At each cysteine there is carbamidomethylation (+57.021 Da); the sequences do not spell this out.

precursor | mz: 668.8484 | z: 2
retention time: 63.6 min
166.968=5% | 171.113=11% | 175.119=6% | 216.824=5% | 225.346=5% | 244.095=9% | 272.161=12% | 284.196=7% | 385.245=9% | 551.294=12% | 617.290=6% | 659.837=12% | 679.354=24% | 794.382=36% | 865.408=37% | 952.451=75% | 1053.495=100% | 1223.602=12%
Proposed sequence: LGITSADQYGGVR
Confidence: high
Mods: none | Precursor mass error: +3.0 ppm | Matched intensity: 94% | Bond coverage: 9 of 12 | Observed mass: 1335.682 Da
Assignments:
ion	m/z
b2	171.113
y1	175.119
internal-DQ	244.095
internal-GIT	272.161
b3	284.196
b4	385.245
y5	551.294
parent-H2O++	659.837
y6	679.354
y7	794.382
y8	865.408
y9	952.451
y10	1053.495
y12	1223.602

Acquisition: The study's record names Ramazzottius varieornatus and Hypsibius exemplaris. Recorded for this sample: material: storage cells; treatment: starved 48 h. Proteins were cut into peptides with trypsin. Spectra from Orbitrap Exploris 480, fragmentation method HCD.